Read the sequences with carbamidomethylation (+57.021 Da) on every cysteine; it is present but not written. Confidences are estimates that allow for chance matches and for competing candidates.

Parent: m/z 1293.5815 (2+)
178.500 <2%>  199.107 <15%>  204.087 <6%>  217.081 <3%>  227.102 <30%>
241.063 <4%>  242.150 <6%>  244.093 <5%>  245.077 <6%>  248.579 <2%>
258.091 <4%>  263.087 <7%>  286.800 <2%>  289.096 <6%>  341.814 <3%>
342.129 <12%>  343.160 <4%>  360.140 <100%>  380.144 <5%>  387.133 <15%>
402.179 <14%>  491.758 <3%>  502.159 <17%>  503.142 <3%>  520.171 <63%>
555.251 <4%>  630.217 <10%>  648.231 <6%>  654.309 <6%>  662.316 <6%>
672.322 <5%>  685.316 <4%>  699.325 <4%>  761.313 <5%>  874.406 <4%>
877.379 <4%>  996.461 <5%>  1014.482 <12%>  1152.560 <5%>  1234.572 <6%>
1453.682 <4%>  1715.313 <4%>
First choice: SELN[Deamidated]QVDQVGYVTYDILQCPED
Match probability: 55%
Alternative assignments: SELNQ[Deamidated]VDQVGYVTYDILQCPED (35%)
The peaks do not settle the modification site.
Protein match: Matrix metalloproteinase-9 (MMP9, P14780)
Position in protein: 686-707
Protein's organism: Homo sapiens
Neutral mass: 2585.148 Da
Identified fragments under the best match: 199.11 internal PE-CO; 217.08 b2; 227.10 internal PE; 242.15 internal LQ; 244.09 internal N[Deamidated]Q; 245.08 y2-H2O; 258.09 internal CP; 263.09 y2; 289.10 internal QC; 342.13 y3-H2O; 343.16 internal N[Deamidated]QV; 360.14 y3; 380.14 internal TYD; 387.13 internal CPE; 402.18 internal LQC; 502.16 y4-H2O; 520.17 y4; 555.25 b5-H2O; 630.22 y5-H2O; 648.23 y5; 654.31 b6-H2O; 672.32 b6; 761.31 y6; 874.41 y7; 996.46 b9-H2O; 1014.48 b9; 1234.57 b11

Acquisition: Origin (species): Homo sapiens. Peptide fragmentation: HCD.